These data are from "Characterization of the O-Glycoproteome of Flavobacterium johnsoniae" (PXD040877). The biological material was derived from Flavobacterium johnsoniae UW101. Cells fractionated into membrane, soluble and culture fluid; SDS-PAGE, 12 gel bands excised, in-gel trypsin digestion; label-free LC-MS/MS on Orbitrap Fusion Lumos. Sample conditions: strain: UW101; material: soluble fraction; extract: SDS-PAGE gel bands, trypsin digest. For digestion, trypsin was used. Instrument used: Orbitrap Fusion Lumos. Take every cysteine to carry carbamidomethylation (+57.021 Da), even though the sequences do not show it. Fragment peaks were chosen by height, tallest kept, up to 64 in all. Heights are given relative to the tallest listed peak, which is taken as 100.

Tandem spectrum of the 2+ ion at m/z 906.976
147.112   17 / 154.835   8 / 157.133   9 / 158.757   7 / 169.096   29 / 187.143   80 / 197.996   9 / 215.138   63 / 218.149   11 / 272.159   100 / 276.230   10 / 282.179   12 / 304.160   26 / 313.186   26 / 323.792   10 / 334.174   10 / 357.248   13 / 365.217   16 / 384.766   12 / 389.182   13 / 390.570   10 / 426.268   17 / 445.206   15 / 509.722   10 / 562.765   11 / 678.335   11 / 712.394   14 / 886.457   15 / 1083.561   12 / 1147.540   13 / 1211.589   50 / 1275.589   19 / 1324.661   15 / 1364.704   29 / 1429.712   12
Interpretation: TIGLPAINM[Oxidation]SSSFIFAK (0.99)
Modified residues: oxidation on M9
Chemical formula: C83H133N19O24S
Intensity explained: 50%
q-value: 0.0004
Protein's organism: Flavobacterium johnsoniae
Residues the ladder does not order: T1-I2, L4-I7, N8-M9, S12-I14
Annotation:
ion	m/z
b_3	272.159
a_2	187.143
b_2	215.138
int(PA)	169.096
y_1	147.112
y_3	365.217
y_8	886.457
y_6	712.394
y_10	1147.540
int(LPA)	282.179
y_2	218.149